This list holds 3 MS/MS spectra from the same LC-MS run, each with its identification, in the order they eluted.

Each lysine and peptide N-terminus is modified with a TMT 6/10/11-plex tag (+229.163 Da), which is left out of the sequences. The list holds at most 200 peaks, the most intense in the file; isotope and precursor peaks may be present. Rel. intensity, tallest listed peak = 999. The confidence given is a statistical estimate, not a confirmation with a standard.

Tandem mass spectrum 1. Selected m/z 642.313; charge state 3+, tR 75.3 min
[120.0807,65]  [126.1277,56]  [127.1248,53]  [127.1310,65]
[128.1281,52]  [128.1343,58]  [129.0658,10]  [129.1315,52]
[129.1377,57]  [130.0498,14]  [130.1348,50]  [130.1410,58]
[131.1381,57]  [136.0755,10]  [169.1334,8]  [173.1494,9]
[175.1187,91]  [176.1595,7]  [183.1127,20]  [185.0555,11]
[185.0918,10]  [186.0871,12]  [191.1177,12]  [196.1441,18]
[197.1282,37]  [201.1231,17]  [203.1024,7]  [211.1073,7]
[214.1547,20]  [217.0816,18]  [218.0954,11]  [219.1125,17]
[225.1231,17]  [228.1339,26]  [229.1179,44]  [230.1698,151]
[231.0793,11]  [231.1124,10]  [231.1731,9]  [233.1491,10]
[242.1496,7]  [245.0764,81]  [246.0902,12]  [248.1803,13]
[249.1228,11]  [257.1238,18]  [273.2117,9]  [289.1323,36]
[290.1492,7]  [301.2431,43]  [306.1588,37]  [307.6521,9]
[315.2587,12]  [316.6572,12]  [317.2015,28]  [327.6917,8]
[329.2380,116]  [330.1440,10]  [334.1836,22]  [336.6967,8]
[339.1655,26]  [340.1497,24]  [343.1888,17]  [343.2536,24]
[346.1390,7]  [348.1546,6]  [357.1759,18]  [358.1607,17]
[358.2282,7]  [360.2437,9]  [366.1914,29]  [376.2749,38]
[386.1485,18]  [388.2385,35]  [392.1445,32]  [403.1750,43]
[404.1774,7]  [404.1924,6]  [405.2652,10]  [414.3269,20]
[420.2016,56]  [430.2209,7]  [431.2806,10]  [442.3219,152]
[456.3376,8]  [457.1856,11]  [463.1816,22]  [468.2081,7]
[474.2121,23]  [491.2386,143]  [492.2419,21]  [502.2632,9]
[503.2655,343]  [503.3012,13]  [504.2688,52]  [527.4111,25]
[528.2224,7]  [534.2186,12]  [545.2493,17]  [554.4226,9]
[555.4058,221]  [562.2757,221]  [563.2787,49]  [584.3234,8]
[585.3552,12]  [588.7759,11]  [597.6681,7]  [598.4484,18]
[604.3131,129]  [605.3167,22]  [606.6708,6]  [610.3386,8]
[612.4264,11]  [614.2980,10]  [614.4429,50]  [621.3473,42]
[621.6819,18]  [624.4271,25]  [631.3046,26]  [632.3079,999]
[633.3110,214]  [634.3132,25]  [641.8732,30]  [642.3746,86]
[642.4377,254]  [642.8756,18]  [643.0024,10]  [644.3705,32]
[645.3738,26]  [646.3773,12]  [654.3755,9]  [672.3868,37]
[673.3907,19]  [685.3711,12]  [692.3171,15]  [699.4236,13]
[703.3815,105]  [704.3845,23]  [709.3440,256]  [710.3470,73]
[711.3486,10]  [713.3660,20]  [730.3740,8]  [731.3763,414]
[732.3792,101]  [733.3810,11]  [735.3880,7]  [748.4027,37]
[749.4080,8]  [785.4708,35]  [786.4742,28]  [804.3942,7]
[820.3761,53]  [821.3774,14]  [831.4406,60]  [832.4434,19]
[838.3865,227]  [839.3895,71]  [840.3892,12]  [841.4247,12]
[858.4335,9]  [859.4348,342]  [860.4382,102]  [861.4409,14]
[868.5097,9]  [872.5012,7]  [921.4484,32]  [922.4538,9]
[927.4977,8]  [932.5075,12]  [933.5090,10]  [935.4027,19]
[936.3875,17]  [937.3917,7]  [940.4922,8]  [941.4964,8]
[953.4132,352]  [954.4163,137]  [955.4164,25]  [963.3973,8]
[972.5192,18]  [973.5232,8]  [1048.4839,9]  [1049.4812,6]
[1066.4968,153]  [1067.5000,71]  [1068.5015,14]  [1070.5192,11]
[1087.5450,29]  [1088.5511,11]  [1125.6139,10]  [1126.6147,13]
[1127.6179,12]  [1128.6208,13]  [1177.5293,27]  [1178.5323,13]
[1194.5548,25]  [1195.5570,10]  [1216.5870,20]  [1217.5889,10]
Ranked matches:
1) SADEVQIDEFAANMR	99%
Formula: C78[13C]4H130N21[15N]O29S
Calculated monoisotopic mass: 1923.9199 Da
Intensity explained: 76%
Measured neutral mass: 1923.917 Da
Assignments:
175.1187 y1
306.1588 y2
420.2016 y3
491.2386 y4
562.2757 y5
709.3440 y6
838.3865 y7
953.4132 y8
1066.4968 y9
1194.5548 y10
317.2015 b1
388.2385 b2
503.2655 b3
632.3079 b4
731.3763 b5
859.4348 b6
972.5192 b7
1087.5450 b8
1216.5870 b9
289.1323 y2-NH3
403.1750 y3-NH3
474.2121 y4-NH3
545.2493 y5-NH3
692.3171 y6-NH3
820.3761 y7-H2O
935.4027 y8-H2O
936.3875 y8-NH3
468.2081 y8-H2O 2+
1048.4839 y9-H2O
1177.5293 y10-NH3
588.7759 y10-H2O 2+
614.2980 b4-H2O
713.3660 b5-H2O
841.4247 b6-H2O
1070.5192 b8-NH3
360.2437 a2
604.3131 a4
703.3815 a5
831.4406 a6
186.0871 int. AN
191.1177 int. FA-CO
201.1231 int. EV-CO
211.1073 int. EV-H2O
214.1547 int. QI-CO
217.0816 int. DE-CO
218.0954 int. NM-CO
219.1125 int. FA
228.1339 int. VQ
229.1179 int. EV
242.1496 int. QI
245.0764 int. DE
246.0902 int. NM
257.1238 int. AAN
290.1492 int. FAA
330.1440 int. EFA-H2O
339.1655 int. EVQ-H2O
340.1497 int. IDE-H2O
348.1546 int. EFA
357.1759 int. EVQ
358.1607 int. IDE
392.1445 int. DEF
404.1924 int. FAAN
463.1816 int. DEFA
120.0807 F immonium
230.1698 cleaved tag
126.1277 reporter ion
127.1248 reporter ion
127.1310 reporter ion
128.1281 reporter ion
128.1343 reporter ion
129.1315 reporter ion
129.1377 reporter ion
130.1348 reporter ion
130.1410 reporter ion
131.1381 reporter ion
231.1731 cleaved tag iso1
404.1774 y3-NH3 iso1
492.2419 y4 iso1
504.2688 b3 iso1
563.2787 y5 iso1
605.3167 a4 iso1
633.3110 b4 iso1
634.3132 b4 iso2
704.3845 a5 iso1
710.3470 y6 iso1
711.3486 y6 iso2
732.3792 b5 iso1
733.3810 b5 iso2
821.3774 y7-H2O iso1
832.4434 a6 iso1
839.3895 y7 iso1
840.3892 y7 iso2
860.4382 b6 iso1
861.4409 b6 iso2
937.3917 y8-NH3 iso1
954.4163 y8 iso1
955.4164 y8 iso2
973.5232 b7 iso1
1049.4812 y9-H2O iso1
1067.5000 y9 iso1
1068.5015 y9 iso2
1088.5511 b8 iso1
1178.5323 y10-NH3 iso1
1195.5570 y10 iso1
1217.5889 b9 iso1

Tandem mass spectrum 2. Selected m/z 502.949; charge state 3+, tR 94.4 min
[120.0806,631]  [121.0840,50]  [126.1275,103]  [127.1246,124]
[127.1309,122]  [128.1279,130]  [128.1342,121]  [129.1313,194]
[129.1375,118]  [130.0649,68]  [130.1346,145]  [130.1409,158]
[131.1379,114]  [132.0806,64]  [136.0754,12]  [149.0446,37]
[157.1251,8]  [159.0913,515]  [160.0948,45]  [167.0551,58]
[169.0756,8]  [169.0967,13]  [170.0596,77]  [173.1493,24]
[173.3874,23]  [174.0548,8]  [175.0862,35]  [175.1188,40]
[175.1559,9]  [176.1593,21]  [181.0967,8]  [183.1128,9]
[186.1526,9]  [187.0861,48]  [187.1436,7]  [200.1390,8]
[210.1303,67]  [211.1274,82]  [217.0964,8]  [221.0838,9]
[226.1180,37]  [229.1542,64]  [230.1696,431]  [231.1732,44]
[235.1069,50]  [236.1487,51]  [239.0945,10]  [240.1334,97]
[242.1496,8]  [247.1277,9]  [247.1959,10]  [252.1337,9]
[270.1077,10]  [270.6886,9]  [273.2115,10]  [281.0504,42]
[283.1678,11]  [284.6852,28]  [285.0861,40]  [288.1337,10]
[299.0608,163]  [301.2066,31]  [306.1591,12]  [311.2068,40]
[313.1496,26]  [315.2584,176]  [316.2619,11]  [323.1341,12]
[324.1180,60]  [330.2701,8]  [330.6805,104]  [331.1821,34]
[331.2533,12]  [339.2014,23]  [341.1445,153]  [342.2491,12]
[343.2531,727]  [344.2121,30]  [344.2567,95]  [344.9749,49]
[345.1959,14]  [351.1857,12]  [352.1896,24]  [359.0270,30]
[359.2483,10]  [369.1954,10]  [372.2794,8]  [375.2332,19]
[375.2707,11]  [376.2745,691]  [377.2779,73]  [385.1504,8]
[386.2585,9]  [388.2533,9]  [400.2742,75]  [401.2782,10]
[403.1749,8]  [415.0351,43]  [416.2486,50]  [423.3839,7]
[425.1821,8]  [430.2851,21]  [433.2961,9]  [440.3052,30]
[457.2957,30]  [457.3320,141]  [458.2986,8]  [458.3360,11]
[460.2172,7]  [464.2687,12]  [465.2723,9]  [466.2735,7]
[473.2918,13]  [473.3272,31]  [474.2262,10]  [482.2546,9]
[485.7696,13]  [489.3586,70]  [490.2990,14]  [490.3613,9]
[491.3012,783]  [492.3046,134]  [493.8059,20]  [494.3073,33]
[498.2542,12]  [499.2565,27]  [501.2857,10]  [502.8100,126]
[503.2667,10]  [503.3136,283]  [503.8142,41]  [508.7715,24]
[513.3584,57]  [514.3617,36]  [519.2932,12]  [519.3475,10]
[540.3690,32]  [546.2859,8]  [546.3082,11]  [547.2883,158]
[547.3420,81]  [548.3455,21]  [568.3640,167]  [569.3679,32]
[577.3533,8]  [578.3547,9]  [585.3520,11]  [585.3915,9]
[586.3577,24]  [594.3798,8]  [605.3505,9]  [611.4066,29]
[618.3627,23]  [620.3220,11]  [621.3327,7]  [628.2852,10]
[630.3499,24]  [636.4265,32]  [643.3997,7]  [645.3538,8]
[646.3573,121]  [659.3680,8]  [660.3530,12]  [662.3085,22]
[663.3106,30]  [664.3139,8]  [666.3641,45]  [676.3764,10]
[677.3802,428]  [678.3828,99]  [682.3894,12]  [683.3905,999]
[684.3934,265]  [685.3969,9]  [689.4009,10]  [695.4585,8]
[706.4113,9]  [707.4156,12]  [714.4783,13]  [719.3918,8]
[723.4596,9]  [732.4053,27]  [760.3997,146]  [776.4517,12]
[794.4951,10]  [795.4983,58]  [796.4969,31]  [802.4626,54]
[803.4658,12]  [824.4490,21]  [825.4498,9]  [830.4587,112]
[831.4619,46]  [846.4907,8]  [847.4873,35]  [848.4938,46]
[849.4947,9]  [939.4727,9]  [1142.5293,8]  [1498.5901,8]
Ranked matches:
1) LPQDFWDK	99%
Formula: C66[13C]8H109N13[15N]2O18
Calculated monoisotopic mass: 1505.8284 Da
Intensity explained: 66%
Measured neutral mass: 1505.825 Da
Assignments:
376.2745 y1
491.3012 y2
677.3802 y3
824.4490 y4
939.4727 y5
343.2531 b1
440.3052 b2
568.3640 b3
683.3905 b4
830.4587 b5
359.2483 y1-NH3
473.2918 y2-H2O
659.3680 y3-H2O
660.3530 y3-NH3
330.6805 y3-NH3 2+
666.3641 b4-NH3
315.2584 a1
540.3690 a3
802.4626 a5
226.1180 int. PQ
341.1445 int. PQD
120.0806 F immonium
159.0913 W immonium
230.1696 cleaved tag
126.1275 reporter ion
127.1246 reporter ion
127.1309 reporter ion
128.1279 reporter ion
128.1342 reporter ion
129.1313 reporter ion
129.1375 reporter ion
130.1346 reporter ion
130.1409 reporter ion
131.1379 reporter ion
121.0840 F immonium iso1
160.0948 W immonium iso1
231.1732 cleaved tag iso1
316.2619 a1 iso1
331.1821 y3-NH3 2+ iso1
344.2567 b1 iso1
377.2779 y1 iso1
492.3046 y2 iso1
569.3679 b3 iso1
678.3828 y3 iso1
684.3934 b4 iso1
685.3969 b4 iso2
803.4658 a5 iso1
825.4498 y4 iso1
831.4619 b5 iso1

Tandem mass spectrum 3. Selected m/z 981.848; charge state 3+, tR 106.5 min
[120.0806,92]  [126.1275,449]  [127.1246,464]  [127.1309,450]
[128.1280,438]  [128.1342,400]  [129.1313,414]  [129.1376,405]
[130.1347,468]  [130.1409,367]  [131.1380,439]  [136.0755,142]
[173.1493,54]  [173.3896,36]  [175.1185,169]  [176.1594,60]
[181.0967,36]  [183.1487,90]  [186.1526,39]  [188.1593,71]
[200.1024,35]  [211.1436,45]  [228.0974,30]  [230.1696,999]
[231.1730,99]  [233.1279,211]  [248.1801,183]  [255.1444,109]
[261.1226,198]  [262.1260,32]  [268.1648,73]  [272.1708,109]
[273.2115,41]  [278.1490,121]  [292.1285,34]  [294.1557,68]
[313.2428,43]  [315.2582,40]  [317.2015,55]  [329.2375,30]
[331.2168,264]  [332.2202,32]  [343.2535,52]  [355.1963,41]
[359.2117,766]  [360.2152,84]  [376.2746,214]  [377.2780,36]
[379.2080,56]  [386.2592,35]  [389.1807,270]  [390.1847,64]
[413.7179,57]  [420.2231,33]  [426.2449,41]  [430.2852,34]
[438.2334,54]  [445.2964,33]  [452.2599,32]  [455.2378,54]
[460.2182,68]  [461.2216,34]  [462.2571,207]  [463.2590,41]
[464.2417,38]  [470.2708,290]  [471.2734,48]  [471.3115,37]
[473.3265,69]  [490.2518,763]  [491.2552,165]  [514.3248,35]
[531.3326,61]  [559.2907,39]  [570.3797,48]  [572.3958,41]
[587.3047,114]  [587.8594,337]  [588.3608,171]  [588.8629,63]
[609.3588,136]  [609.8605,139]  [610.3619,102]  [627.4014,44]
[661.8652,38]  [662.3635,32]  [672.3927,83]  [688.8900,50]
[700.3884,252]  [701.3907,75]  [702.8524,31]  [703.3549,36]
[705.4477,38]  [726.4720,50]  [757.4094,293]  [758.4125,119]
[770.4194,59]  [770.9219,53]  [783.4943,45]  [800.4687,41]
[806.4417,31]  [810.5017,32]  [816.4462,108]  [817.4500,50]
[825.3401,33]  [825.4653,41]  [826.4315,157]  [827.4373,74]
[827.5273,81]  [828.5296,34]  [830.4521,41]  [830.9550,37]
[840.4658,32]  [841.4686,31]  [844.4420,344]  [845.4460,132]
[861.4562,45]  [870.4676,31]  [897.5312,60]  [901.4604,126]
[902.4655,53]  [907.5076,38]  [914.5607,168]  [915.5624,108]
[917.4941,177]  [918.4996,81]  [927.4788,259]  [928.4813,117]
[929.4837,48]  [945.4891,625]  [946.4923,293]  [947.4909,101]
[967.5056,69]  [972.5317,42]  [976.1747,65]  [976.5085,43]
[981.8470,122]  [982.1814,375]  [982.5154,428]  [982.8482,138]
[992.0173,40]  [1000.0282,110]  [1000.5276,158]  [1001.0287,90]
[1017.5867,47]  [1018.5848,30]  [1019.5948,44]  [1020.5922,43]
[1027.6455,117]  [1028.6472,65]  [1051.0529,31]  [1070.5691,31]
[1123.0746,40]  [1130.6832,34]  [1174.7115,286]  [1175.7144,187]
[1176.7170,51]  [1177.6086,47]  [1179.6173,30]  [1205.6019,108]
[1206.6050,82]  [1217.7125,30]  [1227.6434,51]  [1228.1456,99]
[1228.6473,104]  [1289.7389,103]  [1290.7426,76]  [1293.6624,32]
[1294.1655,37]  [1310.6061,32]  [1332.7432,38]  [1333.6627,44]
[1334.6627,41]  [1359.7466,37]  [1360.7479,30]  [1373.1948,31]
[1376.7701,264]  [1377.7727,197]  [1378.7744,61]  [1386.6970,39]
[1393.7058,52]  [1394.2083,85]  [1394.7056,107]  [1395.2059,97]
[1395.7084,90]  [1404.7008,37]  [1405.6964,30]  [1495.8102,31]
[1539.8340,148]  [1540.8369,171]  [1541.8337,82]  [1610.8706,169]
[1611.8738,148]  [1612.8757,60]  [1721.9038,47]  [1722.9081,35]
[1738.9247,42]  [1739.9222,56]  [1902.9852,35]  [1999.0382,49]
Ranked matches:
1) EMPLGSTPYQAYSDFLSKPTPR	99%
Formula: C128[13C]8H209N29[15N]2O39S
Calculated monoisotopic mass: 2942.5254 Da
Intensity explained: 82%
Measured neutral mass: 2942.522 Da
Assignments:
175.1185 y1
272.1708 y2
470.2708 y4
827.5273 y5
914.5607 y6
1027.6455 y7
514.3248 y7 2+
1174.7115 y8
587.8594 y8 2+
1289.7389 y9
1376.7701 y10
688.8900 y10 2+
1539.8340 y11
770.4194 y11 2+
1610.8706 y12
1738.9247 y13
1999.0382 y15
1000.0282 y15 2+
1227.6434 y20 2+
359.2117 b1
490.2518 b2
587.3047 b3
700.3884 b4
757.4094 b5
844.4420 b6
945.4891 b7
1205.6019 b9
1333.6627 b10
1404.7008 b11
255.1444 y2-NH3
452.2599 y4-H2O
810.5017 y5-NH3
897.5312 y6-NH3
1359.7466 y10-NH3
1721.9038 y13-NH3
861.4562 y13-NH3 2+
826.4315 b6-H2O
927.4788 b7-H2O
1386.6970 b11-H2O
331.2168 a1
462.2571 a2
672.3927 a4
816.4462 a6
917.4941 a7
1177.6086 a9
976.1747 parent-NH3 3+
981.8470 parent 3+
183.1487 int. PL-CO
200.1024 int. QA
211.1436 int. PL
233.1279 int. PY-CO
261.1226 int. PY
268.1648 int. PLG
292.1285 int. YQ
355.1963 int. PLGS
389.1807 int. PYQ
445.2964 int. SK
460.2182 int. PYQA
705.4477 int. FLSK
120.0806 F immonium
136.0755 Y immonium
230.1696 cleaved tag
126.1275 reporter ion
127.1246 reporter ion
127.1309 reporter ion
128.1280 reporter ion
128.1342 reporter ion
129.1313 reporter ion
129.1376 reporter ion
130.1347 reporter ion
130.1409 reporter ion
131.1380 reporter ion
231.1730 cleaved tag iso1
262.1260 int. PY iso1
332.2202 a1 iso1
360.2152 b1 iso1
390.1847 int. PYQ iso1
461.2216 int. PYQA iso1
463.2590 a2 iso1
471.2734 y4 iso1
491.2552 b2 iso1
588.3608 y8 2+ iso1
588.8629 y8 2+ iso2
701.3907 b4 iso1
758.4125 b5 iso1
770.9219 y11 2+ iso1
817.4500 a6 iso1
827.4373 b6-H2O iso1
828.5296 y5 iso1
845.4460 b6 iso1
915.5624 y6 iso1
918.4996 a7 iso1
928.4813 b7-H2O iso1
929.4837 b7-H2O iso2
946.4923 b7 iso1
947.4909 b7 iso2
976.5085 parent-NH3 3+ iso1
982.1814 parent 3+ iso1
982.5154 parent 3+ iso2
982.8482 parent 3+ iso3
1000.5276 y15 2+ iso1
1001.0287 y15 2+ iso2
1028.6472 y7 iso1
1175.7144 y8 iso1
1176.7170 y8 iso2
1206.6050 b9 iso1
1228.1456 y20 2+ iso1
1228.6473 y20 2+ iso2
1290.7426 y9 iso1
1334.6627 b10 iso1
1360.7479 y10-NH3 iso1
1377.7727 y10 iso1
1378.7744 y10 iso2
1405.6964 b11 iso1
1540.8369 y11 iso1
1541.8337 y11 iso2
1611.8738 y12 iso1
1612.8757 y12 iso2
1722.9081 y13-NH3 iso1
1739.9222 y13 iso1

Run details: Species: Drosophila melanogaster. Protein cleavage by trypsin. Measured on Orbitrap Fusion (HCD).